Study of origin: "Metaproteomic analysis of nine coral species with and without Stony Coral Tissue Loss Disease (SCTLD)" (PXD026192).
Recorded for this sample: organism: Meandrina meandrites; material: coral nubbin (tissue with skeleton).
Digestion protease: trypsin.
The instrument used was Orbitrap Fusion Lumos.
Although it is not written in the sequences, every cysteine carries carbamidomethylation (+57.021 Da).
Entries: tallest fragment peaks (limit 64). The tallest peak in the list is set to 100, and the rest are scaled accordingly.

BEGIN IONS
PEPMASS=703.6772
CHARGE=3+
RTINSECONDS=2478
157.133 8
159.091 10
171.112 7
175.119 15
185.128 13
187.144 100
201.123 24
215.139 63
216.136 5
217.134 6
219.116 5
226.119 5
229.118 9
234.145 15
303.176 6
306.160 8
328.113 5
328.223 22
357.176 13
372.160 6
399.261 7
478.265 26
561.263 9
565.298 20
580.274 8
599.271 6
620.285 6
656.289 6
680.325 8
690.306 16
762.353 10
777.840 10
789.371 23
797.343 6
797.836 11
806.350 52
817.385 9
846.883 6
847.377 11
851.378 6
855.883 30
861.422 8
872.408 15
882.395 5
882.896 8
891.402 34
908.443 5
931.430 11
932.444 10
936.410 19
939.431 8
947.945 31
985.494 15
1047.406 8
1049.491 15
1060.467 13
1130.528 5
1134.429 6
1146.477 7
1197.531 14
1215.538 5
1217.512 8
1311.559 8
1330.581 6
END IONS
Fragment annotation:
187.144,a2
215.139,b2
806.350,y14^2+
891.402,y16^2+
947.945,y17^2+
855.883,y15^2+
478.265,y4
328.223,b3
565.298,y5
234.145,y2
1197.531,y10
185.128,int. LA
1060.467,y9
931.430,y8
797.836,y14-17^2+
847.377,y15-17^2+
777.840,y13^2+
159.091,Imm-W
817.385,y7
939.431,y17-17^2+
882.896,y16-17^2+
157.133,int. LA-28
680.325,y6
1311.559,y11
171.112,int. AV
399.261,b4
797.343,y14-18^2+
846.883,y15-18^2+
656.289,y11^2+
599.271,y10^2+
882.395,y16-18^2+
216.136,y2-18
Best match: TLLAVGGWNHENHN[+0.9840]SPFSK [0.99]
Chemical formula: C94H137N27O29; Monoisotopic mass: 2108.0076 Da; Precursor error: +1.1 ppm; Bonds covered: 14 of 18; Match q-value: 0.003; Precursor neutral mass: 2108.010 Da; Order taken from the database: T1-L2, G7-W8, P16-F17, S18-K19